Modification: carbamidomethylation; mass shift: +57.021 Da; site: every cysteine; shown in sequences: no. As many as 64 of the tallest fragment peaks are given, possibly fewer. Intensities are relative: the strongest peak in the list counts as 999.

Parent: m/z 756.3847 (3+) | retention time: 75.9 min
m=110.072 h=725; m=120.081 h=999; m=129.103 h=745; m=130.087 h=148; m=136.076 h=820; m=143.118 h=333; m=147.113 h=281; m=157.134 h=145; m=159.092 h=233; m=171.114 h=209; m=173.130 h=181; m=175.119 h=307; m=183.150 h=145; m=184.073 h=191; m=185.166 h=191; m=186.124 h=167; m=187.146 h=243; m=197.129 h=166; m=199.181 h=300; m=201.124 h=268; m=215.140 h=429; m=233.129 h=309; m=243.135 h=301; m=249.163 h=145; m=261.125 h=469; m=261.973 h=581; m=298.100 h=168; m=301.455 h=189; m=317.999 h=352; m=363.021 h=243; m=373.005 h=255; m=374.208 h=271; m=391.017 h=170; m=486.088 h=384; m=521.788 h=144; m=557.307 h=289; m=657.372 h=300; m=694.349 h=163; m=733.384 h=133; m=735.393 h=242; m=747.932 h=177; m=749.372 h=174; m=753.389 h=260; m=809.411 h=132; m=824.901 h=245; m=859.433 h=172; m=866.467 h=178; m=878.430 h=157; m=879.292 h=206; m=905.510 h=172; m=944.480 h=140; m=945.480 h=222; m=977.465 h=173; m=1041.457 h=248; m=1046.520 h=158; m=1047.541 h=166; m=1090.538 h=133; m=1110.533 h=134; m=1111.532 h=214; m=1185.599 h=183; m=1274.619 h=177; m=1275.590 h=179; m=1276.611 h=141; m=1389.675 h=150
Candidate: AVIEHELLHALGFYHM[Oxidation]QSR (0.90)
Modified residues: oxidation on M16
Elemental formula: C102H155N29O28S
Error: +0.2 ppm
Intensity explained: 28%
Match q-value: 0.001
Protein: Meprin A, alpha (PABA peptide hydrolase), tandem duplicate 1 isoform X1 (mep1a.1, A0AC58I2X8)
Protein positions: 143-161
Taxon: Danio rerio
Observed mass: 2266.132 Da
Peak annotations:
m=110.072 h=725 = imm H; m=120.081 h=999 = imm F; m=129.103 h=745 = ?; m=130.087 h=148 = ?; m=136.076 h=820 = imm Y; m=143.118 h=333 = a2; m=147.113 h=281 = ?; m=157.134 h=145 = ?; m=159.092 h=233 = ?; m=171.114 h=209 = b2; m=173.130 h=181 = ?; m=175.119 h=307 = y1; m=183.150 h=145 = ?; m=184.073 h=191 = ?; m=185.166 h=191 = ?; m=186.124 h=167 = ?; m=187.146 h=243 = ?; m=197.129 h=166 = ?; m=199.181 h=300 = ?; m=201.124 h=268 = ?; m=215.140 h=429 = ?; m=233.129 h=309 = ?; m=243.135 h=301 = ?; m=249.163 h=145 = ?; m=261.125 h=469 = ?; m=261.973 h=581 = ?; m=298.100 h=168 = ?; m=301.455 h=189 = ?; m=317.999 h=352 = ?; m=363.021 h=243 = ?; m=373.005 h=255 = ?; m=374.208 h=271 = ?; m=391.017 h=170 = ?; m=486.088 h=384 = ?; m=521.788 h=144 = b9^2+; m=557.307 h=289 = b10^2+; m=657.372 h=300 = ?; m=694.349 h=163 = ?; m=733.384 h=133 = ?; m=735.393 h=242 = ?; m=747.932 h=177 = ?; m=749.372 h=174 = ?; m=753.389 h=260 = ?; m=809.411 h=132 = ?; m=824.901 h=245 = ?; m=859.433 h=172 = y14^2+; m=866.467 h=178 = ?; m=878.430 h=157 = ?; m=879.292 h=206 = ?; m=905.510 h=172 = b8; m=944.480 h=140 = ?; m=945.480 h=222 = ?; m=977.465 h=173 = y8-CH4SO; m=1041.457 h=248 = y8; m=1046.520 h=158 = ?; m=1047.541 h=166 = ?; m=1090.538 h=133 = y9-CH4SO; m=1110.533 h=134 = ?; m=1111.532 h=214 = ?; m=1185.599 h=183 = ?; m=1274.619 h=177 = ?; m=1275.590 h=179 = ?; m=1276.611 h=141 = ?; m=1389.675 h=150 = ?

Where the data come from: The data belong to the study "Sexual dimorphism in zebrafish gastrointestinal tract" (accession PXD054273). Sample organism: Danio rerio. Sample conditions: material: gastrointestinal tract. The proteins underwent trypsin digestion. The fragmentation method was HCD, and the measurements were made on Q Exactive HF.